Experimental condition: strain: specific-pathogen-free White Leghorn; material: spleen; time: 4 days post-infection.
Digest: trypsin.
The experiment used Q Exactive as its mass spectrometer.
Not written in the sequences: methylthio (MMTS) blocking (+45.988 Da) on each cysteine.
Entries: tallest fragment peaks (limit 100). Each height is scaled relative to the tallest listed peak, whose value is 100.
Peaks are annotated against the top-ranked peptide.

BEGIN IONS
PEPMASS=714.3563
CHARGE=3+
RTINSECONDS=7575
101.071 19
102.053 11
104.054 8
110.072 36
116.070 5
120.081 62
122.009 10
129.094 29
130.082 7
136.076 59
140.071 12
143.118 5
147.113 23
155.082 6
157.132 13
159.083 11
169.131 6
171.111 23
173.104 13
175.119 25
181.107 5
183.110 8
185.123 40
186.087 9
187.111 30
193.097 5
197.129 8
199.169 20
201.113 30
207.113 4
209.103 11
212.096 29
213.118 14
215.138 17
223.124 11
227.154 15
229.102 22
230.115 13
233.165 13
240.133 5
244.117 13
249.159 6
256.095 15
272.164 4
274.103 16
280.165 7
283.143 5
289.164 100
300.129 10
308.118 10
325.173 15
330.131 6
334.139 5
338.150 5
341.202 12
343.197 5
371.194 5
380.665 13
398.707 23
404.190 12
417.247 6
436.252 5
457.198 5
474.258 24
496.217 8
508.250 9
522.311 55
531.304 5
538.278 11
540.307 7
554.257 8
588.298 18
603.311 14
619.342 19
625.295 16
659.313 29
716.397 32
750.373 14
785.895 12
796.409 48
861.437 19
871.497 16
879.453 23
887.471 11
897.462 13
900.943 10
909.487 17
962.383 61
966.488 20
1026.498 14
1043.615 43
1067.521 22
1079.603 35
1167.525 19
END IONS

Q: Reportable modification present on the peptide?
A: Yes, this peptide carries deamidation on N18.

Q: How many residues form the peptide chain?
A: 20 residues.

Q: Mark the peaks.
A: 175.119 (y1) | 289.164 (y2) | 404.190 (y3) | 588.298 (y5) | 796.409 (y7) | 398.707 (y7^2) | 909.487 (y8) | 1079.603 (y10) | 540.307 (y10^2) | 750.373 (y14^2) | 785.895 (y15^2) | 230.115 (b2) | 343.197 (b3) | 554.257 (b5-17) | 625.295 (b6-17) | 101.071 (a1) | 300.129 (internal NNA) | 371.194 (internal AIAN[Deamidated]) | 110.072 (H immonium)

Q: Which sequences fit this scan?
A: QTINNACGTIGLIHAIAN[Deamidated]NR
How sure: highly likely, 95%

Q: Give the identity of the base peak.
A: m/z 289.164 is due to y2, that is, the last 2 residues (NR), charge 1+.